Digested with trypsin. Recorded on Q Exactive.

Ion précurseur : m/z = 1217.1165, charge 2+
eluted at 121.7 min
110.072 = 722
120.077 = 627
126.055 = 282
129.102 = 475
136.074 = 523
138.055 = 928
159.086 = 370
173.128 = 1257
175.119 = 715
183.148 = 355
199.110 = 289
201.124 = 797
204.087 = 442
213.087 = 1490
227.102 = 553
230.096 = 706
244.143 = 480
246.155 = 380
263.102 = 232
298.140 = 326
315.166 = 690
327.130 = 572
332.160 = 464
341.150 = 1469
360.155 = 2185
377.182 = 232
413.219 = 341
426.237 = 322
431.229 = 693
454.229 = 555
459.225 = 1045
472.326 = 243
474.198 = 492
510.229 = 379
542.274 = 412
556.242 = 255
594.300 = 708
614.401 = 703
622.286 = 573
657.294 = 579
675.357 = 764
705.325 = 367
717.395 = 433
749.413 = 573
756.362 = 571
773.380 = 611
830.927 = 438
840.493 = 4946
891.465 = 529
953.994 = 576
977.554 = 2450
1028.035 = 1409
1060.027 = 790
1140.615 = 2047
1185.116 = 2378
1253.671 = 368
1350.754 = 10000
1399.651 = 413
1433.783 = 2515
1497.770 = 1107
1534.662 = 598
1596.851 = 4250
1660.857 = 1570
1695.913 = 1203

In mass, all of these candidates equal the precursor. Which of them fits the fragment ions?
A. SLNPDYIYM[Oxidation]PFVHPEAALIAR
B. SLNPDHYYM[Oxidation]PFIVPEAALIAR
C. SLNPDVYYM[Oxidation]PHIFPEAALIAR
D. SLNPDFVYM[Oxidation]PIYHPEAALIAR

It is D, SLNPDFVYM[Oxidation]PIYHPEAALIAR.

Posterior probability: 0.99
Annotation: y1 (175.119); y2 (246.155); y4 (472.326); y6 (614.401); y8 (840.493); y9 (977.554); y10 (1140.615); y12 (1350.754); y13 (1497.770); y14 (1660.857); y14^2 (830.927); y16^2 (953.994); y18^2 (1060.027); b2 (201.124); b3 (315.166); b7 (773.380); y13-CH4SO (1433.783); y14-CH4SO (1596.851); y15-CH4SO (1695.913); y18-CH4SO^2 (1028.035); b3-NH3 (298.140); b5-NH3 (510.229); b6-NH3 (657.294); b7-NH3 (756.362); a2 (173.128); precursor-CH4SO^2 (1185.116); PE-CO internal (199.110); PD internal (213.087); PE internal (227.102); DF internal (263.102); NPD internal (327.130); PDF internal (360.155); PDFV internal (459.225); NPDF internal (474.198); PDFVY internal (622.286); Imm-H (110.072); Imm-Y (136.074)